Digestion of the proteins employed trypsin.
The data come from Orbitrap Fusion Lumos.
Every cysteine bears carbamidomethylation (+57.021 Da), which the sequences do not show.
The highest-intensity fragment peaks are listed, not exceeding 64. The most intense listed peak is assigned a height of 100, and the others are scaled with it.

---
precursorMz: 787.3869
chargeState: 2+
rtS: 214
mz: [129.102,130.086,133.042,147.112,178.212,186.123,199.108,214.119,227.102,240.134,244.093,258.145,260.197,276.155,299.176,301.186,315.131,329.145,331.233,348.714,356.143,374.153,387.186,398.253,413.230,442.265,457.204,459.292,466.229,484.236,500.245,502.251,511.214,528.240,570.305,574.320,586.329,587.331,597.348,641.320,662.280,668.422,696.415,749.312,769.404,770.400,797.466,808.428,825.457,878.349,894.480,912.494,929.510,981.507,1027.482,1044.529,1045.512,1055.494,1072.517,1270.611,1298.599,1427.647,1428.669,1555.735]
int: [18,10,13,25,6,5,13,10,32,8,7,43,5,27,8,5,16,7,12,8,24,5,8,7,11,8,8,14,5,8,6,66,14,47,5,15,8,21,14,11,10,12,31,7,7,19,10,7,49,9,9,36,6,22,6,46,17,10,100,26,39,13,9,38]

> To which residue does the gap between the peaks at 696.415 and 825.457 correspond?
The interval measures 129.042 and matches glutamate (E), residue mass 129.043.

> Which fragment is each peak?
  147.112 y1
  276.155 y2
  502.251 y4
  662.280 y5
  749.312 y6
  878.349 y7
  398.253 b3
  597.348 b5
  696.415 b6
  348.714 b6^2
  825.457 b7
  413.230 b7^2
  912.494 b8
  1072.517 b9
  1298.599 b11
  1427.647 b12
  129.102 y1-H2O
  130.086 y1-NH3
  258.145 y2-H2O
  387.186 y3-H2O
  484.236 y4-H2O
  808.428 b7-NH3
  894.480 b8-H2O
  1055.494 b9-NH3
  528.240 b9-NH3^2
  668.422 a6
  797.466 a7
  1044.529 a9
  1270.611 a11
  199.108 PE-CO internal
  227.102 PE internal
  356.143 PEE internal
  133.042 imm. C(cam)

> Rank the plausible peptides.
{"RIQQAVESCPEEK": "99%"}

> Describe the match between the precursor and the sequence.
The expected m/z is 787.3856, making the error +1.7 ppm.

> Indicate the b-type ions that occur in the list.
b3, b5, b6, b7, b8, b9, b11 and b12.